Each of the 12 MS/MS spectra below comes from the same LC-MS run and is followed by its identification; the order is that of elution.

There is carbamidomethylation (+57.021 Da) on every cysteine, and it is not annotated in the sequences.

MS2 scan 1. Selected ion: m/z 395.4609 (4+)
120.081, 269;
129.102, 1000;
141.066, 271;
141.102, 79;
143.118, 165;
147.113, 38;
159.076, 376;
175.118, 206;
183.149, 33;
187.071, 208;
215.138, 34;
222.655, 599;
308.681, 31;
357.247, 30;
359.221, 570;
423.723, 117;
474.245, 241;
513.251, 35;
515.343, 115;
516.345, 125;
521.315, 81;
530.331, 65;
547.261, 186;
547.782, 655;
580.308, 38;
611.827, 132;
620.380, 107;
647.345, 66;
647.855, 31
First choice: GEVAKFTTEGDLRR, 99%
Modified residues: none | Bonds covered: 9 of 13 | Source protein: Small ribosomal subunit protein uS13 (rpsM, Q88QL3) | Order taken from the database: G1-E2, T8-E9, G10-D11, L12-R13
Fragment matches: y1 175.118 | y3++ 222.655 | y5++ 308.681 | y7++ 423.723 | y8++ 474.245 | y9++ 547.782 | y10++ 611.827 | y11++ 647.345 | b2 187.071 | a2 159.076 | F immonium 120.081

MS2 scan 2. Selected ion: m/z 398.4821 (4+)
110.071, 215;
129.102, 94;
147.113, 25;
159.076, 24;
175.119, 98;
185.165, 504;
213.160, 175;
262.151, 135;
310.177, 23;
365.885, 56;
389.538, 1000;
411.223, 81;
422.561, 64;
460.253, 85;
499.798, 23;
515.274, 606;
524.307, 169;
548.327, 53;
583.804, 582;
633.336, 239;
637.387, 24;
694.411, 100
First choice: LVLVHGSRPQIESR, 90%
Modified residues: none | Bonds covered: 6 of 13 | Source protein: Amino-acid acetyltransferase (argA, P0A0Z9) | Order taken from the database: L1-V2, G6-E12
Fragment matches: y1 175.119 | y2 262.151 | y9++ 515.274 | y10++ 583.804 | y10+++ 389.538 | y11++ 633.336 | y11+++ 422.561 | y12+++ 460.253 | b2 213.160 | a2 185.165 | H immonium 110.071

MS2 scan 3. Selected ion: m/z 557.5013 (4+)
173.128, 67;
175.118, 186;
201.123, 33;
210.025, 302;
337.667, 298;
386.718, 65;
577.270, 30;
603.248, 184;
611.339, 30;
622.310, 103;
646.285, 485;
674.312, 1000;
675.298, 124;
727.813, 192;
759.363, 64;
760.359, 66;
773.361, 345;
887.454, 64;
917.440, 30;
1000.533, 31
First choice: MRAEDAVYGGEMSAHHYFR, 90%
Modified residues: none | Bonds covered: 7 of 18 | Source protein: phosphomannomutase (cpsG, Q88LZ9) | Order taken from the database: M1-D5, A6-V7, G9-M12, S13-A14, H16-F18
Fragment matches: y1 175.118 | y4 622.310 | y5 759.363 | y7 917.440 | y11++ 646.285 | y12++ 727.813 | b5 603.248 | b7 773.361

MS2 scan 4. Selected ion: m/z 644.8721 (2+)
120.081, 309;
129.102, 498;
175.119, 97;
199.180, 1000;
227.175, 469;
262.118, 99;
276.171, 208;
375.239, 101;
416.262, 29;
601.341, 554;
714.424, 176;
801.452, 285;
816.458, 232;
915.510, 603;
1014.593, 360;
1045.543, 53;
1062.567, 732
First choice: IIFNSIGQLQR, 99%
Modified residues: none | Bonds covered: 6 of 10 | Source protein: Carboxynorspermidine/carboxyspermidine decarboxylase (nspC, Q88IS0) | Order taken from the database: F3-N4, G7-Q8, L9-Q10
Fragment matches: y1 175.119 | y3 416.262 | y5 601.341 | y6 714.424 | y7 801.452 | y9 1062.567 | b2 227.175 | y9-NH3 1045.543 | a2 199.180 | internal FN 262.118 | F immonium 120.081

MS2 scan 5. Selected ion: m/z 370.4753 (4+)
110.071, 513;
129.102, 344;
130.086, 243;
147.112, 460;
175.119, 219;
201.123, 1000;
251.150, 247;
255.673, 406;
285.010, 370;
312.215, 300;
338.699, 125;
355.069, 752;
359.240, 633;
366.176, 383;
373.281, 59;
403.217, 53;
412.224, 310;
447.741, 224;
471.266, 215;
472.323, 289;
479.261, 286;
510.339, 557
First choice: RVHSLTEALIALR, 90%
Modified residues: none | Bonds covered: 5 of 12 | Source protein: tRNA modification GTPase MnmE (mnmE, P0A175) | Order taken from the database: R1-E7, A11-L12
Fragment matches: y1 175.119 | y3 359.240 | y4 472.323 | b7++ 412.224 | b8++ 447.741 | b6-H2O++ 338.699 | b7-H2O++ 403.217 | H immonium 110.071

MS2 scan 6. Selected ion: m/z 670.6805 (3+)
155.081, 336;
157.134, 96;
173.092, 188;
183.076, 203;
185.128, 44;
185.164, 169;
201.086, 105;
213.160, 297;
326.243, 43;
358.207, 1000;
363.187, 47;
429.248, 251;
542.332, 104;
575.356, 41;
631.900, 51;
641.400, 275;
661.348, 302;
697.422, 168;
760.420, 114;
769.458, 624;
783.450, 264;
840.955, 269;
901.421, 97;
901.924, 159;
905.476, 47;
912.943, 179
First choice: EAEDGDMLRPGLALLAPGGK, 90%
Modified residues: none | Bonds covered: 9 of 19 | Source protein: Protein-glutamate methylesterase/protein-glutamine glutaminase of group 1 operon (cheB1, Q88EW5) | Order taken from the database: E1-A2, G5-D6, R9-L14, P17-K20
Fragment matches: y4 358.207 | y5 429.248 | y6 542.332 | y12++ 575.356 | y13++ 631.900 | y14++ 697.422 | y16++ 783.450 | y17++ 840.955 | y18++ 905.476 | b2 201.086 | b2-H2O 183.076 | a2 173.092 | internal PG 155.081 | internal LA-CO 157.134 | internal LA 185.128

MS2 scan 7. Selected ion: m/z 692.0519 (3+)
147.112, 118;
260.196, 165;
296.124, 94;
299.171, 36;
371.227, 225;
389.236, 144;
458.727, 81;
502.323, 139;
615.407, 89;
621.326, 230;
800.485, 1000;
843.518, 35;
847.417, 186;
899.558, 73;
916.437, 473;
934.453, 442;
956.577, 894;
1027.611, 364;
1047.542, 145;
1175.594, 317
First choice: KIEYSPESLAGVGQLLEIK, 99%
Modified residues: none | Bonds covered: 13 of 18 | Source protein: DNA translocase FtsK (ftsK, Q88FS8) | Order taken from the database: K1-E3, Y4-S5, P6-E7, G13-Q14
Fragment matches: y1 147.112 | y2 260.196 | y3 389.236 | y4 502.323 | y5 615.407 | y7 800.485 | y8 899.558 | y9 956.577 | y10 1027.611 | b3 371.227 | b5 621.326 | b7 847.417 | b8 934.453 | b9 1047.542 | b11 1175.594 | b8-H2O 916.437 | b8-H2O++ 458.727 | internal GQL 299.171

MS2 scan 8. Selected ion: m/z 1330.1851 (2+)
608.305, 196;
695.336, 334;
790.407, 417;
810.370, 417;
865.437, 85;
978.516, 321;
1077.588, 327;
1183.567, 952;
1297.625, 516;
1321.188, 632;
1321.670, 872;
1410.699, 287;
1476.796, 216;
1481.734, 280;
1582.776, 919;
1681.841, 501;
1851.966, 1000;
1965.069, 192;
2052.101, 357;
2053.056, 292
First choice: ELVEHSIGLVTALNPYIGYENATR, 90%
Modified residues: none | Bonds covered: 11 of 23 | Source protein: Aspartate ammonia-lyase (aspA, Q88C45) | Order taken from the database: E1-H5, P15-I17, G18-R24
Fragment matches: y7 810.370 | y10 1183.567 | y11 1297.625 | y12 1410.699 | y13 1481.734 | y14 1582.776 | y15 1681.841 | y17 1851.966 | y18 1965.069 | y19 2052.101 | b5 608.305 | b6 695.336 | b8 865.437 | b9 978.516 | b10 1077.588 | b14 1476.796 | b7-H2O 790.407 | b19-NH3 2053.056 | parent-H2O++ 1321.188 | parent-NH3++ 1321.670

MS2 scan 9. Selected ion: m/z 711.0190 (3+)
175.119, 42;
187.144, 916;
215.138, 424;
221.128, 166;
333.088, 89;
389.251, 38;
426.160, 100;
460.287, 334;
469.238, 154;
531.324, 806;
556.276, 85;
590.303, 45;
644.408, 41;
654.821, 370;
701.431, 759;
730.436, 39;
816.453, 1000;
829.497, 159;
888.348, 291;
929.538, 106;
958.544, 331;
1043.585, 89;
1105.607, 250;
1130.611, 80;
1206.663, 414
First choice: QGAEGLCGDLSNLDGLAATIR, 99%
Modified residues: only the fixed ones | Bonds covered: 12 of 20 | Source protein: dTDP-4-dehydrorhamnose reductase (rfbD, Q88LZ2) | Order taken from the database: Q1-L6, C7-D9, T19-I20
Fragment matches: y1 175.119 | y3 389.251 | y4 460.287 | y5 531.324 | y6 644.408 | y7 701.431 | y8 816.453 | y9 929.538 | y10 1043.585 | y11 1130.611 | b6 556.276 | b9 888.348 | b5-NH3 426.160 | internal TI-CO 187.144 | internal TI 215.138 | internal CGD 333.088

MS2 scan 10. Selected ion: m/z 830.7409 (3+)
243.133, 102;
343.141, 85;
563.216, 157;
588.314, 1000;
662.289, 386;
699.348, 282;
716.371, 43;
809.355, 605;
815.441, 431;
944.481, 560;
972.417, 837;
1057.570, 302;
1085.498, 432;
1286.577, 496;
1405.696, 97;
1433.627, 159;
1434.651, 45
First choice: [Gln->pyro-Glu]-QGGAHEVFYISGGFLEVQPNMVK, 99%
Modified residues: cyclisation to pyroglutamate on the N-terminus | Bonds covered: 11 of 22 | Source protein: ATP synthase epsilon chain (atpC, Q88BX5) | Order taken from the database: Q1-E6, S11-G13, P19-K23
Fragment matches: y5 588.314 | y6 716.371 | y7 815.441 | y8 944.481 | y9 1057.570 | y13 1405.696 | b6 563.216 | b7 662.289 | b8 809.355 | b9 972.417 | b10 1085.498 | b13 1286.577 | b14 1433.627 | y6-NH3 699.348 | internal LE 243.133 | internal PNM 343.141

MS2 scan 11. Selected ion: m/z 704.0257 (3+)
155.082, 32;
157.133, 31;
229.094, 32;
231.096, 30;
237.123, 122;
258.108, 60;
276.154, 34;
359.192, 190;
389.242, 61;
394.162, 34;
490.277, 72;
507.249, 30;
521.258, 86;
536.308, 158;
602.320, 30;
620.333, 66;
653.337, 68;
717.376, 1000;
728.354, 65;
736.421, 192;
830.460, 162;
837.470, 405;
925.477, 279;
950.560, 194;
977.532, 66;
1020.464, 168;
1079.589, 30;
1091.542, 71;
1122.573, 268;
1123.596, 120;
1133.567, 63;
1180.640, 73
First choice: QENLLGSYDLFLPVGDTTK, 90%
Modified residues: none | Bonds covered: 7 of 18 | Source protein: Outer membrane protein H1 (oprH, Q88NM2) | Order taken from the database: Q1-E2, N3-D9, G15-K19
Fragment matches: y5 521.258 | y6 620.333 | y7 717.376 | y7++ 359.192 | y8 830.460 | y9 977.532 | b2 258.108 | b9 1020.464 | b10 1133.567 | y6-H2O 602.320

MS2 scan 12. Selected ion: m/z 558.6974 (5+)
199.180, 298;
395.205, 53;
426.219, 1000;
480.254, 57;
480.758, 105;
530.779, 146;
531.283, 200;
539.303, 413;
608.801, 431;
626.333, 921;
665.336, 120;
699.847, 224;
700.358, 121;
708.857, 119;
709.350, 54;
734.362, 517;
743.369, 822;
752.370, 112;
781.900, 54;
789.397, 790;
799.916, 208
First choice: IISHEEIEHQISSILTGLYSLGGHR, 90%
Modified residues: none | Bonds covered: 11 of 24 | Source protein: ATP-grasp domain-containing protein (PP_2330, Q88KG0) | Order taken from the database: I1-E6, I7-Q10, G17-L18, G22-R25
Fragment matches: y4 426.219 | y5 539.303 | y6 626.333 | y7 789.397 | y7++ 395.205 | y9++ 480.254 | y10++ 530.779 | b6 709.350 | b10++ 608.801 | b11++ 665.336 | b12++ 708.857 | b13++ 752.370 | b12-H2O++ 699.847 | b13-H2O++ 743.369 | b14-H2O++ 799.916 | a2 199.180

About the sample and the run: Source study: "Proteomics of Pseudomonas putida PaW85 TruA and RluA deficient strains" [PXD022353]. Species: Pseudomonas putida KT2440. For digestion, trypsin was used. The data come from LTQ Orbitrap XL.